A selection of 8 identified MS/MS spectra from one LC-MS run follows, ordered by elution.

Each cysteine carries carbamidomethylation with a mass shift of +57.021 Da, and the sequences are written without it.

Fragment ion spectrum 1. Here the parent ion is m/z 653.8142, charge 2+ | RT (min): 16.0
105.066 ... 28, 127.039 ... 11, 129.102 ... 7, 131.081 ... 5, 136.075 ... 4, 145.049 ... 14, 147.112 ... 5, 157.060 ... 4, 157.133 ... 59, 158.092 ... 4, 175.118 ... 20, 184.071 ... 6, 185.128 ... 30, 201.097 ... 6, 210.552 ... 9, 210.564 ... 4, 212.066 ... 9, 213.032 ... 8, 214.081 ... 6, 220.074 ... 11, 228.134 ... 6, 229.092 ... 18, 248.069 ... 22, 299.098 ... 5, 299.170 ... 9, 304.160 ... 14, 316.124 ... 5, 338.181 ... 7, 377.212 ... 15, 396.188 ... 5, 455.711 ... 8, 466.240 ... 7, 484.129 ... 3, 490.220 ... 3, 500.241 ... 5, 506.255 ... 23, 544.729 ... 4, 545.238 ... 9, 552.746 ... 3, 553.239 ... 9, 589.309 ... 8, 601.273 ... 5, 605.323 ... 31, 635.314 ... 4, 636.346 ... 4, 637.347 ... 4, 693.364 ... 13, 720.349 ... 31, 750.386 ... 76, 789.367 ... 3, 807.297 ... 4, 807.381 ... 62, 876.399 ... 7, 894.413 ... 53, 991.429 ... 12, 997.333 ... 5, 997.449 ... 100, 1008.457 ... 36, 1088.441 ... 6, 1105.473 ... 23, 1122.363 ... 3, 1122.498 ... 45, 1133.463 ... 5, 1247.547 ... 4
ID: ALNNSSDVETTR
Probability: 99%
PTMs: none | Monoisotopic mass: 1305.6161 Da | Error: -1.7 ppm | Protein: Catenin beta-like (LOC116295444, A0A6P8I2I0) | Protein positions: 191-202
Peak annotations: a2+ (157.133) | y1-NH3+ (158.092) | y1+ (175.118) | b2+ (185.128) | int NN-CO (201.097) | int LN (228.134) | int NN (229.092) | b3+ (299.170) | int NNS (316.124) | y3+ (377.212) | b4-NH3+ (396.188) | b5+ (500.241) | y4+ (506.255) | y10-H2O++ (552.746) | y10-NH3++ (553.239) | y5+ (605.323) | y6+ (720.349) | y7-H2O+ (789.367) | y7+ (807.381) | y8-H2O+ (876.399) | y8+ (894.413) | y9-NH3+ (991.429) | y9+ (1008.457) | y10-NH3+ (1105.473) | y10+ (1122.498)

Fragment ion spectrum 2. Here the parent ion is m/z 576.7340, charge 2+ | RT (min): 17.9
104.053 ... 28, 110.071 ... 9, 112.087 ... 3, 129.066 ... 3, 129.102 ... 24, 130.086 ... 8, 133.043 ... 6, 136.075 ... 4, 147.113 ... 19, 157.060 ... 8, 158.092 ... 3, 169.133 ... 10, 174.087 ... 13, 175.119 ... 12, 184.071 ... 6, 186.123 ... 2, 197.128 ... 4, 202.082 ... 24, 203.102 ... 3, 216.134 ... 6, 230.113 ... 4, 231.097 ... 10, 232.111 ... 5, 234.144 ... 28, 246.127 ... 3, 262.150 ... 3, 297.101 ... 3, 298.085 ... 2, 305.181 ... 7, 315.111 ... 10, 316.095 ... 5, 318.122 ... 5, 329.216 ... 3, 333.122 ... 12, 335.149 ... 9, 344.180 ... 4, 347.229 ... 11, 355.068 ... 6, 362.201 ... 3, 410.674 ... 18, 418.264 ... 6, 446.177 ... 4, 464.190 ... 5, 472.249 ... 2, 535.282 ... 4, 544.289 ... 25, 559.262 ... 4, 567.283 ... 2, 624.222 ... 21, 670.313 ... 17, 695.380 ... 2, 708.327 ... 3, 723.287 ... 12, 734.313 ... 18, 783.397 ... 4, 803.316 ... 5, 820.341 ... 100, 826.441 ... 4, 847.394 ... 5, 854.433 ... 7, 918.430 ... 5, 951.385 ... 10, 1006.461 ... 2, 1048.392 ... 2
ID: NSMPVCECR
Probability: 99%
PTMs: only the fixed ones | Monoisotopic mass: 1151.4522 Da | Error: +1.1 ppm | Protein: Neurogenic locus notch homolog protein 1-like isoform X1 (LOC116305499, A0A6P8IW82) | Protein positions: 1306-1314
Peak annotations: imm(M) (104.053) | imm(R-NH3) (112.087) | imm(C(cam)) (133.043) | y1-NH3+ (158.092) | int PV-CO (169.133) | a2+ (174.087) | y1+ (175.119) | b2-H2O+ (184.071) | int PV (197.128) | b2+ (202.082) | b3-H2O+ (315.111) | b3-NH3+ (316.095) | y2-NH3+ (318.122) | b3+ (333.122) | y2+ (335.149) | y6++ (410.674) | y3-H2O+ (446.177) | y3+ (464.190) | y4+ (624.222) | y5+ (723.287) | y6-NH3+ (803.316) | y6+ (820.341) | y7+ (951.385)

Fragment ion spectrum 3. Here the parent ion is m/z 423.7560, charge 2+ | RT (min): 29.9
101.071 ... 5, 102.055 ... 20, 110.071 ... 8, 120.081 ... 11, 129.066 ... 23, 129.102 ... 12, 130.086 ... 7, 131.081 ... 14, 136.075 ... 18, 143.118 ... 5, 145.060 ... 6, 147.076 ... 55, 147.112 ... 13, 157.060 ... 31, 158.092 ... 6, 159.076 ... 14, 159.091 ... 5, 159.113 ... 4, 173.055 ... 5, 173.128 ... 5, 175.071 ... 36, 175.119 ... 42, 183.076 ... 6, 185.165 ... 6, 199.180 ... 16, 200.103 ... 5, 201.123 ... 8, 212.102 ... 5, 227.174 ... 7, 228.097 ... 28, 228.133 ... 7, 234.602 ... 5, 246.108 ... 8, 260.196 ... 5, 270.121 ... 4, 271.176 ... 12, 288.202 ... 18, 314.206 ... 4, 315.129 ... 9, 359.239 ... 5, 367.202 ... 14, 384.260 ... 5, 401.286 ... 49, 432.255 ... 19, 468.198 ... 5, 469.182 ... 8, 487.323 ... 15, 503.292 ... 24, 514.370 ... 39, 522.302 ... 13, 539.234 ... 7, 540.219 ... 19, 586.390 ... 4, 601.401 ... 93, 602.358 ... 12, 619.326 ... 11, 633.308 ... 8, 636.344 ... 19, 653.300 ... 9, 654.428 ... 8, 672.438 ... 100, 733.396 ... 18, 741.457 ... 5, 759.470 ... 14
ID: SSASIILR
Probability: 99%
PTMs: none | Monoisotopic mass: 845.4971 Da | Error: +0.4 ppm | Protein: T-complex protein 1 subunit alpha (LOC116288248, A0A6P8H3E5) | Protein positions: 377-384
Peak annotations: int SA-CO (131.081) | a2+ (147.076) | b2-H2O+ (157.060) | y1-NH3+ (158.092) | int SA (159.076) | int SI-CO (173.128) | b2+ (175.071) | y1+ (175.119) | int II-CO (199.180) | int SI (201.123) | int II (227.174) | b3-H2O+ (228.097) | b3+ (246.108) | y2-NH3+ (271.176) | y2+ (288.202) | int SII (314.206) | b4-H2O+ (315.129) | y3-NH3+ (384.260) | y3+ (401.286) | y4+ (514.370) | y5+ (601.401) | y6-H2O+ (654.428) | y6+ (672.438) | y7-H2O+ (741.457) | y7+ (759.470)

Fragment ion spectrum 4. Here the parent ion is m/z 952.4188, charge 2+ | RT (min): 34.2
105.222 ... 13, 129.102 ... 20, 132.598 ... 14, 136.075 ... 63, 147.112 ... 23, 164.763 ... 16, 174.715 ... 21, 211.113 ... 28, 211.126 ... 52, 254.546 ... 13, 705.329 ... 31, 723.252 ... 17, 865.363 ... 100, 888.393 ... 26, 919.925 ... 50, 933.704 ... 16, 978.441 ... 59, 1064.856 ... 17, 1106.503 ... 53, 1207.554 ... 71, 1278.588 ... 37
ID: VTYDM[Oxidation]ATQICCGNQVK
Probability: 90%
PTMs: oxidation on M5 | Monoisotopic mass: 1902.8274 Da | Error: -2.3 ppm | Protein: Galaxin-like (LOC116287648, A0A6P8H1B7) | Protein positions: 266-281
Peak annotations: y1-H2O+ (129.102) | imm(Y) (136.075) | y1+ (147.112) | y6+ (705.329) | y7+ (865.363) | y8+ (978.441) | y9+ (1106.503) | y10+ (1207.554) | y11+ (1278.588)

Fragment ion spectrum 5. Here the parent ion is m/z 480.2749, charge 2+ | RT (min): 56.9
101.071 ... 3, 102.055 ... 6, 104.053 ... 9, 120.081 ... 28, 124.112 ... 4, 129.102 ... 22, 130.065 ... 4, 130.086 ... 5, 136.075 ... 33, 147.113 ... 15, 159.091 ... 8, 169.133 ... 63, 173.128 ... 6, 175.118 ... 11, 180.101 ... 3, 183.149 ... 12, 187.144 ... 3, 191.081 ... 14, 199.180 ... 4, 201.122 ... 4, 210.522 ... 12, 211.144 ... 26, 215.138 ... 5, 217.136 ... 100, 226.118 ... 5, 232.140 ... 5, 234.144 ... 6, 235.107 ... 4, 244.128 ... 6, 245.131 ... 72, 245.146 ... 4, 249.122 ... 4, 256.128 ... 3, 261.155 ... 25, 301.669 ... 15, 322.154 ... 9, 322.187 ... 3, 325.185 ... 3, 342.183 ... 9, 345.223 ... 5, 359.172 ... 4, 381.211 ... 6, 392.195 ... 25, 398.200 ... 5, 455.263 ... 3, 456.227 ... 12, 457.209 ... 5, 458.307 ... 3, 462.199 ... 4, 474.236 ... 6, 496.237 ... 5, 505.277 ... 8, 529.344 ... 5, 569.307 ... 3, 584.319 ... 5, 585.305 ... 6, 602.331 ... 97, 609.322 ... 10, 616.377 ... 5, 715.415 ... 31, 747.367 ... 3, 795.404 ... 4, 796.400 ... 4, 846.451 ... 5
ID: LMIPLMNK
Probability: 99%
PTMs: none | Monoisotopic mass: 958.5344 Da | Error: +0.9 ppm | Protein: Cytochrome P450 3A2-like (LOC116289344, A0A6P8H991) | Protein positions: 158-165
Peak annotations: imm(M) (104.053) | y1-H2O+ (129.102) | y1-NH3+ (130.086) | y1+ (147.113) | int IP-CO (183.149) | int IP (211.144) | a2+ (217.136) | y2-NH3+ (244.128) | b2+ (245.131) | y2+ (261.155) | y5++ (301.669) | int MIP (342.183) | int LMN (359.172) | y3+ (392.195) | b4+ (455.263) | int PLMN (456.227) | y4+ (505.277) | y5-NH3+ (585.305) | y5+ (602.331) | y6+ (715.415) | b7-NH3+ (796.400) | y7+ (846.451)

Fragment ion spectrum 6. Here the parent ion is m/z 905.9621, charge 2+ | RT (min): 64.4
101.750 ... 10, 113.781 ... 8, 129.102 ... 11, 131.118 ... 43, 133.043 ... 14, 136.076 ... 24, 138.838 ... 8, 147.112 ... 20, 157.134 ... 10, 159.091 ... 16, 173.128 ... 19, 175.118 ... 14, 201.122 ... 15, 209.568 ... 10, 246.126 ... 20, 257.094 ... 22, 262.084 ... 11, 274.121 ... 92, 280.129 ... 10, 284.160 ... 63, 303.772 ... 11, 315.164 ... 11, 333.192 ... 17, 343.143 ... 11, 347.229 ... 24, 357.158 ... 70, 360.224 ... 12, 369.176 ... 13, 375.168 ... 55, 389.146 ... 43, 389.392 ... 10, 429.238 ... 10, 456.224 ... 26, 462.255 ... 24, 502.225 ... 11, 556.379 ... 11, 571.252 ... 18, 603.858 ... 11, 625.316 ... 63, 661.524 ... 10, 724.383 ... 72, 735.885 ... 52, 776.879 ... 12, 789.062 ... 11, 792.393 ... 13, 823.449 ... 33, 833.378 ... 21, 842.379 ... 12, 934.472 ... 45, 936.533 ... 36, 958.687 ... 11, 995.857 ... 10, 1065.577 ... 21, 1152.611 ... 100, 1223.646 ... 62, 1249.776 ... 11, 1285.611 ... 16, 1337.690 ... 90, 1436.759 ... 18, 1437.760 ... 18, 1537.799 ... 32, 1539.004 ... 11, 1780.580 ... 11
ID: LCTVNASELVVYDSIK
Probability: 90%
PTMs: only the fixed ones | Monoisotopic mass: 1809.9183 Da | Error: -4.7 ppm | Protein: Mitochondrial uncoupling protein 3-like (LOC116300236, A0A6P8IEX6) | Protein positions: 189-204
Peak annotations: y1-H2O+ (129.102) | imm(C(cam)) (133.043) | imm(Y) (136.076) | y1+ (147.112) | int TV-CO (173.128) | int TV (201.122) | a2+ (246.126) | int CT (262.084) | b2+ (274.121) | int TVN (315.164) | y3+ (347.229) | b3-H2O+ (357.158) | b3+ (375.168) | b4-H2O+ (456.224) | y4+ (462.255) | b5-NH3+ (571.252) | y5+ (625.316) | y6+ (724.383) | y7+ (823.449) | y8+ (936.533) | y9+ (1065.577) | y10+ (1152.611) | y11+ (1223.646) | y12+ (1337.690) | y13+ (1436.759) | y13+ isotope (1437.760) | y14+ (1537.799)

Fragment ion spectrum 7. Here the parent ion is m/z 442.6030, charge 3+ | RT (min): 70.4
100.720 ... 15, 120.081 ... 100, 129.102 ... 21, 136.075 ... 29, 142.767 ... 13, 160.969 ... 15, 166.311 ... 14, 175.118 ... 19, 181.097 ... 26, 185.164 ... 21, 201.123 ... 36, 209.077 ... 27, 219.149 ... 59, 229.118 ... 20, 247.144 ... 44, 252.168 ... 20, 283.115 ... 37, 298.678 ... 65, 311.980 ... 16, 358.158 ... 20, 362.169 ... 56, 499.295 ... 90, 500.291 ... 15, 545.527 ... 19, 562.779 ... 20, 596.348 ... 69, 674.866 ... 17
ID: VFLVSALPGGLPR
Probability: 90%
PTMs: none | Monoisotopic mass: 1324.7867 Da | Error: +0.3 ppm | Protein: Uncharacterized protein LOC116287108 (LOC116287108, A0A6P8HA61) | Protein positions: 780-792
Peak annotations: imm(F) (120.081) | y1+ (175.118) | a2+ (219.149) | b2+ (247.144) | y6++ (298.678) | y5+ (499.295) | y6+ (596.348)

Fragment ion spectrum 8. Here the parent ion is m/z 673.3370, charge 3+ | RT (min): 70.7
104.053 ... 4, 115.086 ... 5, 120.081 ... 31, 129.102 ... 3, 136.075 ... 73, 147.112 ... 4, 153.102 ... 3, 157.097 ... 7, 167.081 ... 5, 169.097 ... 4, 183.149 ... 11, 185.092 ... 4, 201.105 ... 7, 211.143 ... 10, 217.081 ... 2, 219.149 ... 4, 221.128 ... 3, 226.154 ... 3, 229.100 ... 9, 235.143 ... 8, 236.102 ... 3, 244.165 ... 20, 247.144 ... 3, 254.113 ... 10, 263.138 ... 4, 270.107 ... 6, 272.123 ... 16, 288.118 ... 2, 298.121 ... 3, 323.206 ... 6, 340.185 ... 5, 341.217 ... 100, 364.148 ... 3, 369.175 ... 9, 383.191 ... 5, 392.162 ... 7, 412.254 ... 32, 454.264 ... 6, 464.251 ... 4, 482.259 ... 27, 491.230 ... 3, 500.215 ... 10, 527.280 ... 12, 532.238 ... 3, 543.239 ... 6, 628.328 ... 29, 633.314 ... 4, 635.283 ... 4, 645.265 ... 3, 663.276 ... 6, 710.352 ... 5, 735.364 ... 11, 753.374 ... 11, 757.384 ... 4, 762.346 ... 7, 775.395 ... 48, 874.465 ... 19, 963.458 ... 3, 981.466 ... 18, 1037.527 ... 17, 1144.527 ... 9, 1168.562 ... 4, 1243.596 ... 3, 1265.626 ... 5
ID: VGDPLPSSPMYVFTDAPPK
Probability: 99%
PTMs: none | Monoisotopic mass: 2016.9867 Da | Error: +1.2 ppm
Peak annotations: imm(M) (104.053) | imm(F) (120.081) | a2+ (129.102) | imm(Y) (136.075) | y1+ (147.112) | b2+ (157.097) | int PS-H2O (167.081) | int AP (169.097) | int PL-CO (183.149) | int PS (185.092) | int PM-CO (201.105) | int PL (211.143) | int TD (217.081) | int VF-CO (219.149) | y2-H2O+ (226.154) | int PM (229.100) | int YV-CO (235.143) | y2+ (244.165) | int VF (247.144) | b3-H2O+ (254.113) | int YV (263.138) | int GDP (270.107) | b3+ (272.123) | int TDA (288.118) | y3-H2O+ (323.206) | y3+ (341.217) | int FTD (364.148) | b4+ (369.175) | int GDPL (383.191) | int PMY (392.162) | y4+ (412.254) | a5+ (454.264) | b5-H2O+ (464.251) | b5+ (482.259) | int PMYV (491.230) | int PSSPM (500.215) | y5+ (527.280) | y6+ (628.328) | y11++ (633.314) | int PSSPMY (663.276) | b8-H2O+ (735.364) | b8+ (753.374) | y7-H2O+ (757.384) | y7+ (775.395) | y8+ (874.465) | b10-H2O+ (963.458) | b10+ (981.466) | y9+ (1037.527) | b11+ (1144.527) | y10+ (1168.562) | b12+ (1243.596) | y11+ (1265.626)

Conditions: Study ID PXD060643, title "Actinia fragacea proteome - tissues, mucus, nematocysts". Taxonomy: Actinia fragacea. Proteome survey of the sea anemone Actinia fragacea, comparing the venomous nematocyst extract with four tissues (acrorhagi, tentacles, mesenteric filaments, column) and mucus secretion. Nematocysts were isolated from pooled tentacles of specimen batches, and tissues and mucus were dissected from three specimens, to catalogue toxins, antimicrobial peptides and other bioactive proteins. Sample details: material: nematocysts; extract: SDT buffer protein extract, trypsin digest. Enzyme used for proteolysis: trypsin. Acquired on Q Exactive HF.